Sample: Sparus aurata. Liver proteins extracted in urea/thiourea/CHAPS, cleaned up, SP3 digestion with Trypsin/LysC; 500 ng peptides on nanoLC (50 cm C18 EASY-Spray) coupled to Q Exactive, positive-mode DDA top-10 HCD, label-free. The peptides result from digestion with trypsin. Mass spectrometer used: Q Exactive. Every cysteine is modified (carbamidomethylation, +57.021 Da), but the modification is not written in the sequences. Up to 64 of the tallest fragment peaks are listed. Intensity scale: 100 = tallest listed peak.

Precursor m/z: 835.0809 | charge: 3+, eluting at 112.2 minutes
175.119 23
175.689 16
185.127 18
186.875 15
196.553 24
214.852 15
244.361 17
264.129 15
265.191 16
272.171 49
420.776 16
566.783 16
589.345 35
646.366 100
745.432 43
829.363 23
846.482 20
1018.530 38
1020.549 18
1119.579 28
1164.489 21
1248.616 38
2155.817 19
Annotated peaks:
y(1): 175.119
y(2): 272.171
y(5): 589.345
y(6): 646.366
y(7): 745.432
y(8): 846.482
y(10): 1018.530
y(11): 1119.579
y(12): 1248.616
Call: WSPNTNQIQSVETGDTVGFAVPR - high, 90%
Elemental formula: C109H167N31O37
Calculated monoisotopic mass: 2502.2139 Da
Precursor error: +2.8 ppm
Bonds covered: 9 of 22
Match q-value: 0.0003
Species: Sparus aurata
Precursor neutral mass: 2502.221 Da
Order not fixed by the main ion series: W1-V11, G14-D15, F19-V21